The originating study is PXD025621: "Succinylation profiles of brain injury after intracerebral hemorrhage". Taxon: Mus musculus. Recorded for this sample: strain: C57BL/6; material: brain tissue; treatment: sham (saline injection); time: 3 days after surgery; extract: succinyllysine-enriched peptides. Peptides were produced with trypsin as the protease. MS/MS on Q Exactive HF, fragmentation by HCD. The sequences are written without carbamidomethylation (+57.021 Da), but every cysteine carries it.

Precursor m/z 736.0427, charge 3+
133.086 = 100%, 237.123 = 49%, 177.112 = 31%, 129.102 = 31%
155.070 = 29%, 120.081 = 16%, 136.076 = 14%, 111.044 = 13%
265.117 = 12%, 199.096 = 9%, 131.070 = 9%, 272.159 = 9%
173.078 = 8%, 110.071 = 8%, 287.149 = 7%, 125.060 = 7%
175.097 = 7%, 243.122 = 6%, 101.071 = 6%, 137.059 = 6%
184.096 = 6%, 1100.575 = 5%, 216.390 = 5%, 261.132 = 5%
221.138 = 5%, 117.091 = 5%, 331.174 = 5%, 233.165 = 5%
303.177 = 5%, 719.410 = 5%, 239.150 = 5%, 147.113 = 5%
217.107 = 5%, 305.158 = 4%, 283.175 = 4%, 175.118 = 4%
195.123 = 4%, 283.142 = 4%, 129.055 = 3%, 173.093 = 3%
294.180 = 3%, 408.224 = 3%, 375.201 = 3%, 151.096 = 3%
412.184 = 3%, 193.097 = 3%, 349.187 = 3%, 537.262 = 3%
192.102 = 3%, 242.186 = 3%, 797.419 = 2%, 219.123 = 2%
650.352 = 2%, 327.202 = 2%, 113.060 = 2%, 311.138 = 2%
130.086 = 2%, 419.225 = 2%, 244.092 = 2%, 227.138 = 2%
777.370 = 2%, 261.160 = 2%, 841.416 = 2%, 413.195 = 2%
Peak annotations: y1 +K (147.113); y2 +F (294.180); y3 +N (408.224); y4 +E (537.262); y5 +L (650.352); y6 +F (797.419); y12(2+) (777.370); y13(2+) +K (841.416); b2 +TY (265.117); b3 +F (412.184); b7(2+) (419.225); y1-H2O (129.102); y1-NH3 (130.086); a2 (237.123); imm(F) (120.081); imm(Y) (136.076)
Ranking: {"TYFLKPSK(succ)TNEFLENFK": "98%"}
Modifications: succinylation on K8
Mass error: +3.1 ppm
Matched intensity: 29%
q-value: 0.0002
From protein: Protein NipSnap homolog 3B (Nipsnap3b, Q9CQE1)
Residues: 41-57
Measured neutral mass: 2205.106 Da